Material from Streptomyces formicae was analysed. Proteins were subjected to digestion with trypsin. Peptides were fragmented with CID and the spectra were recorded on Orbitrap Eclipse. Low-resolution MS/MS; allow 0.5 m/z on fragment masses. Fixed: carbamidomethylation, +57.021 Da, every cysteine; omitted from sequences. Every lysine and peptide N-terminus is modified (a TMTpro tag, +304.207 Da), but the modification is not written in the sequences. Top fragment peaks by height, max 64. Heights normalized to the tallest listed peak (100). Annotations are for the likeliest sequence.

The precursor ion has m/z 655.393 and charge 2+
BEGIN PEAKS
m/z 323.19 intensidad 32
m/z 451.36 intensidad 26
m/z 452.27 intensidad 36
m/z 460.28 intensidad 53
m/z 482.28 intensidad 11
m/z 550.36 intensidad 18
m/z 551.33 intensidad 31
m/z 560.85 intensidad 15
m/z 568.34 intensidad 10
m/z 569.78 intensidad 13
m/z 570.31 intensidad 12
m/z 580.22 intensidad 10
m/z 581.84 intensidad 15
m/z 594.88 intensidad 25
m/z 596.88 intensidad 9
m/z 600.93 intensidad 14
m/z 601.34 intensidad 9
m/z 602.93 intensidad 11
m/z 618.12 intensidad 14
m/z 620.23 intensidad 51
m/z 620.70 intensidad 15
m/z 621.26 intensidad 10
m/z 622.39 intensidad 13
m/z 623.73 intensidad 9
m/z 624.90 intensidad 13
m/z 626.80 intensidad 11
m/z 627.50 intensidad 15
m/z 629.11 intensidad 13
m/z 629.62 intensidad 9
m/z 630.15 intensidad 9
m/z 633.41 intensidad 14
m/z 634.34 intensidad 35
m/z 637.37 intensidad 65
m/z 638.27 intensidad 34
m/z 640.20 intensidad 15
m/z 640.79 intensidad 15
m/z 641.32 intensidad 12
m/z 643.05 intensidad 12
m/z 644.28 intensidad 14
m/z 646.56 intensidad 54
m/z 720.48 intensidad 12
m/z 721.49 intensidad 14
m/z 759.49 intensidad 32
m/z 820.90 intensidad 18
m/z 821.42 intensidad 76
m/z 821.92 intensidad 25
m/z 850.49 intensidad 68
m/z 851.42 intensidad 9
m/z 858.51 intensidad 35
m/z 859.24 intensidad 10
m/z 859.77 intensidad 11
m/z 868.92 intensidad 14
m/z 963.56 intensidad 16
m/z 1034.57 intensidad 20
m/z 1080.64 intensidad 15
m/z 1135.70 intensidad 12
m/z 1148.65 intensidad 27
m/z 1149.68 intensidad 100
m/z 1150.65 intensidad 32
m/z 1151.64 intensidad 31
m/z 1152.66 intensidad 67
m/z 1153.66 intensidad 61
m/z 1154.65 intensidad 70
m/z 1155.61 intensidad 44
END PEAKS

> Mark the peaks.
452.27 = b1 | 460.28 = y4 | 551.33 = b2 | 622.39 = a3 | 646.56 = parent-H2O++ | 721.49 = b4 | 759.49 = y7 | 850.49 = b5 | 851.42 = b5 iso1 | 858.51 = y8 | 963.56 = b6 | 1034.57 = b7 | 1135.70 = b8

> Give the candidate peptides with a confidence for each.
FVVAELATR
Probability: 99%

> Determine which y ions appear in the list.
y4, y7 and y8.

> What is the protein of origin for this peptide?
INTEGRAL MEMBRANE PROTEIN (Rhomboid family) (KY5_0056, A0A291Q0Q1), residues 19 to 27.

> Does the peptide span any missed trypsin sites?
No.